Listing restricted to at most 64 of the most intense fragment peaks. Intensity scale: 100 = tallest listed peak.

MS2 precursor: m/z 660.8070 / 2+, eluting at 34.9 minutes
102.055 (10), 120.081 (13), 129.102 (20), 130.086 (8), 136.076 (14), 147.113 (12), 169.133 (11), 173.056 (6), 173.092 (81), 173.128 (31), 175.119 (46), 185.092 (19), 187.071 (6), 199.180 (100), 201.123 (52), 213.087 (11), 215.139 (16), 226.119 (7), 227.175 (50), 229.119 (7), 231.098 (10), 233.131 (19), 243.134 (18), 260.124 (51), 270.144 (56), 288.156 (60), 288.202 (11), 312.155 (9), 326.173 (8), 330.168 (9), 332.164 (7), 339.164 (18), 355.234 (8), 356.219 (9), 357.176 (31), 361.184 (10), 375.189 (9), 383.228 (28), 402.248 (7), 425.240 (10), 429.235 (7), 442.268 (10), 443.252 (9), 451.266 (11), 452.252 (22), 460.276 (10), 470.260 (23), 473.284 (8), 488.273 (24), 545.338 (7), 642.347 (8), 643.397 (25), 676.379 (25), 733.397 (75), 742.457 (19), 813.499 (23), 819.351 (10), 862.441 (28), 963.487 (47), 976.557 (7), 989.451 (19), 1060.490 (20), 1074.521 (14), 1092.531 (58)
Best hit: M[+15.9949]LAGLEDVN[+0.9840]EGR
Reliability: doubtful, 35%
Identified fragments: 102.055 immonium E, 175.119 y1, 233.131 a2, 332.164 b3, 361.184 y3, 819.351 y7, 989.451 y9, 1060.490 y10

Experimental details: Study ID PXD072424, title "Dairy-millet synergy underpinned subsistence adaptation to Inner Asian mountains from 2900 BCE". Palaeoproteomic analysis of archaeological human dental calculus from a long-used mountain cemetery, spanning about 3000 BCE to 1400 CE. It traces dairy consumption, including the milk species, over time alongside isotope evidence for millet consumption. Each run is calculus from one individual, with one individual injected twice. The sample: organism: Homo sapiens; material: dental calculus; extract: EDTA demineralization, FASP tryptic digest. Enzymatic digestion was performed using trypsin. Measured on Q Exactive HF.